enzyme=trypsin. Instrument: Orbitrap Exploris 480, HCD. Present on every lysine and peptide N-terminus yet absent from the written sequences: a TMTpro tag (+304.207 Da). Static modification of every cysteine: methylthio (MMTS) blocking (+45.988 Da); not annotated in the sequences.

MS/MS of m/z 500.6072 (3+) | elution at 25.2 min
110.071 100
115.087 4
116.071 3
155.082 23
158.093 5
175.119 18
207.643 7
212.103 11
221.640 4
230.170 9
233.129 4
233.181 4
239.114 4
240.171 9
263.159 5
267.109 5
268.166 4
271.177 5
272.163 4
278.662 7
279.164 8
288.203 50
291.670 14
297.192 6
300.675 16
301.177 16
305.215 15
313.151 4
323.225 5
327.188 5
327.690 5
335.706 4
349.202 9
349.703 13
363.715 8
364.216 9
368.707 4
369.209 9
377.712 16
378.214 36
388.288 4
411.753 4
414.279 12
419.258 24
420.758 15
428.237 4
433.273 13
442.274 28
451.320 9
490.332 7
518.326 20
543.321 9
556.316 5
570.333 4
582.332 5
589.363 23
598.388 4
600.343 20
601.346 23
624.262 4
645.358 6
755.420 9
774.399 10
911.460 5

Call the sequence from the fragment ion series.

The 3+ precursor at m/z 500.6072 corresponds to a neutral mass of 1498.800 Da.

Beginning at water plus a proton (19.018), read the y ions from the C-terminus:
y1 175.119: +156.101 = R
y2 288.203: +113.084 = L/I
y? 645.358: +357.155 = a stretch that the mass alone does not identify
y? 774.399: +129.041 = E
y? 911.460: +137.061 = H
Step from the last y ion to MH+: 588.35 = a gap, perhaps F + H, or Q + R, after taking off the terminal +304.21

b series read N-terminus first; origin at a proton (1.007):
b1 419.258: +418.251 = N with the terminal +304.21
b2 518.326: +99.068 = V
b3 589.363: +71.037 = A

What the steps support is NVAHE[gap 357.155]LR; they leave the rest open. I and L are not distinguished.

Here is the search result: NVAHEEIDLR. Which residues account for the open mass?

357.155 Da is EID, whose residues add up to 357.154.
The peptide's calculated mass is 1498.806 Da.

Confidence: 0.99
Annotated peaks: imm. H = 110.071 | y1-NH3 = 158.093 | y1 = 175.119 | y2-NH3 = 271.177 | y2 = 288.203 | whole tag = 305.215 | b4++ = 363.715 | b1 = 419.258 | b5++ = 428.237 | a2 = 490.332 | b2 = 518.326 | b3 = 589.363 | y5 = 645.358 | y6 = 774.399 | y7 = 911.460